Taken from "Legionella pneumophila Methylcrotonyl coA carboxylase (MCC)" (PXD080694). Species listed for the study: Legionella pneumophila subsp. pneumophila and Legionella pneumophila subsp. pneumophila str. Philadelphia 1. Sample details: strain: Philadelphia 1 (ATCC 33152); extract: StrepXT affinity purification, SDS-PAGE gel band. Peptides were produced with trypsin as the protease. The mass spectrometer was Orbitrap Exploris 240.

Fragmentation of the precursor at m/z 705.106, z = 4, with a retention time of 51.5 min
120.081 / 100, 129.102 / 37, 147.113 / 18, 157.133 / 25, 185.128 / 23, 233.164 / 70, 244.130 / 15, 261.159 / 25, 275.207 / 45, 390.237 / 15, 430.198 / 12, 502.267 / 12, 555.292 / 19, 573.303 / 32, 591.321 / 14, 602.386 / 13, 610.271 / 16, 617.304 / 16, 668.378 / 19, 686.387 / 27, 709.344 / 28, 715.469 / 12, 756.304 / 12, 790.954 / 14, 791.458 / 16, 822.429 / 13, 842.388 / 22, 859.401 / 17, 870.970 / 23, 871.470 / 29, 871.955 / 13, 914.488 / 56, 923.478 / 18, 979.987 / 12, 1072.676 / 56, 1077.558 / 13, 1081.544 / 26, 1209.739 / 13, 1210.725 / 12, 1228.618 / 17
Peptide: FINNQQNMSC[+57.0215]ELEHPFILLVDKK
Probability: 99%
Share of listed intensity explained: 60%
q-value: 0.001
Taxon: Legionella pneumophila
Peptide ends: one end was not made by the enzyme
Order not shown by the fragments: F1-I2, N3-Q5, Q6-N7, E11-E13, P15-I17, L19-V20
Identified fragments: y1+ +K 147.113, y2+ +K 275.207, y3+ +D 390.237, y5+ +LV 602.386, y6+ +L 715.469, y9+ +PFI 1072.676, y10+ +H 1209.739, y13++ +ELE 790.954, y14++ +C[+57.0215] 870.970, y15++ +S 914.488, b2+ +FI 261.159, b5+ +NNQ 617.304, b7+ +QN 859.401, y1-H2O+ 129.102, a2+ 233.164, internal DK 244.130, immonium F 120.081, y13++ M+1 791.458, y14++ M+1 871.470